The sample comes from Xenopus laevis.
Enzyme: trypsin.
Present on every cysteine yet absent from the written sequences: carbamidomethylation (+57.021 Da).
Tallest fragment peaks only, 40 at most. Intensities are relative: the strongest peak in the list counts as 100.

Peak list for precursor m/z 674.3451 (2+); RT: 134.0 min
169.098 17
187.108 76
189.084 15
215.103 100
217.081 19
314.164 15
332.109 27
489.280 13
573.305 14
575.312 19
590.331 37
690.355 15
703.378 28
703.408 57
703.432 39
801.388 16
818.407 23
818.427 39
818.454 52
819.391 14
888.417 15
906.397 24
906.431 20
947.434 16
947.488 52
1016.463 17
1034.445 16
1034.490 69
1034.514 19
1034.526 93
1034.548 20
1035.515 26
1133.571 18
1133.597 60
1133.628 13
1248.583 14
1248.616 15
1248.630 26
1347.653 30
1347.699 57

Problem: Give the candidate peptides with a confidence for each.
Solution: {"VDVSEDLTRGEK": 0.99}

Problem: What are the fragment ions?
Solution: 215.103 is b2+, 187.108 is a2+, 703.408 is y6+, 947.488 is y8+, 818.427 is y7+, 590.331 is y5+, 332.109 is int. SED, 1034.514 is y9+, 1133.571 is y10+, 1016.463 is y9-H2O+, 801.388 is y7-NH3+, 1248.616 is y11+, 314.164 is b3+, 573.305 is y5-NH3+, 489.280 is y4+

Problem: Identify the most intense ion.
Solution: The m/z 215.103 peak is b2+, meaning the first 2 residues (VD), charge 1+.

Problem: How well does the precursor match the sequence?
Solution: Theoretical m/z = 674.3412, thus error = +5.8 ppm.

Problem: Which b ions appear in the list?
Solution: b2 and b3.

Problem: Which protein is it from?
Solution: Blastomere cadherin (P33152), residues 496 to 507; number of other genes with the same peptide: 2.